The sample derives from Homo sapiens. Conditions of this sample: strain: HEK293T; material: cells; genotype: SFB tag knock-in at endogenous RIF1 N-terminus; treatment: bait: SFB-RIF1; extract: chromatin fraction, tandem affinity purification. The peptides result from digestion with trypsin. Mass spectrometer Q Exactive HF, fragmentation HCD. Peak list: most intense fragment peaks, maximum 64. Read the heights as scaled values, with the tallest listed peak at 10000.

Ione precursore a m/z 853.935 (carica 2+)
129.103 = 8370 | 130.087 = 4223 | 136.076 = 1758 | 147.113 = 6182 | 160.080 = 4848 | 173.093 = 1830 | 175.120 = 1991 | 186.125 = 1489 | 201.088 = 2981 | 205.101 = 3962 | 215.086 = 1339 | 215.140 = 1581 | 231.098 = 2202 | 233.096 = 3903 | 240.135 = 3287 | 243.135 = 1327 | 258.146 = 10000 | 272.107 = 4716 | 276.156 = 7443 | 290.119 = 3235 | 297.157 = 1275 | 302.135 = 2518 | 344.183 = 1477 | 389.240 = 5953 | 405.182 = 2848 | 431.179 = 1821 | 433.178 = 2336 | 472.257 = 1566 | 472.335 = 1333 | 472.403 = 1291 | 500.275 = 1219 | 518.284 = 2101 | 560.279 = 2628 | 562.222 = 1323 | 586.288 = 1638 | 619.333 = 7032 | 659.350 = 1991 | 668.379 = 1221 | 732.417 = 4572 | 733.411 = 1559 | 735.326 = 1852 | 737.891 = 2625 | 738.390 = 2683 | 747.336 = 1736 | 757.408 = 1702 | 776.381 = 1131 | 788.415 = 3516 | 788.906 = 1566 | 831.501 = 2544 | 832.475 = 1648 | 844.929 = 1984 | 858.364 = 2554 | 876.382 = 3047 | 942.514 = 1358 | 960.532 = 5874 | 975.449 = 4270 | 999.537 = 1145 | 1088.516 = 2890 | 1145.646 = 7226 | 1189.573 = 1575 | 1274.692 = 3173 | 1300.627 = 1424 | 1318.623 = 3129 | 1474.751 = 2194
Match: MTGE[+14.0157]EGKEVITEIEK
Conf.: very likely, 90%
Could also be: none
Calculated monoisotopic mass: 1705.8444 Da; Matched intensity: 80%; Bond coverage: 13 of 14
Peak annotations:
m/z 147.113: y1
m/z 276.156: y2
m/z 389.240: y3
m/z 518.284: y4
m/z 619.333: y5
m/z 732.417: y6
m/z 960.532: y8
m/z 1145.646: y10
m/z 1274.692: y11
m/z 1474.751: y13
m/z 737.891: y13²⁺
m/z 788.415: y14²⁺
m/z 233.096: b2
m/z 290.119: b3
m/z 433.178: b4
m/z 562.222: b5
m/z 747.336: b7
m/z 876.382: b8
m/z 975.449: b9
m/z 1189.573: b11
m/z 1318.623: b12
m/z 129.103: y1-H2O
m/z 130.087: y1-NH3
m/z 258.146: y2-H2O
m/z 500.275: y4-H2O
m/z 942.514: y8-H2O
m/z 472.257: y8-NH3²⁺
m/z 215.086: b2-H2O
m/z 272.107: b3-H2O
m/z 858.364: b8-H2O
m/z 586.288: b11-H2O²⁺
m/z 1300.627: b12-H2O
m/z 205.101: a2
m/z 405.182: a4
m/z 844.929: prec-H2O²⁺
m/z 173.093: int. GE[+14.0157]-CO
m/z 186.125: int. GK
m/z 201.088: int. GE[+14.0157]
m/z 215.140: int. IT
m/z 231.098: int. TE
m/z 243.135: int. EI
m/z 302.135: int. TGE[+14.0157]
m/z 344.183: int. ITE
m/z 431.179: int. TGE[+14.0157]E
m/z 738.390: y13²⁺ M+1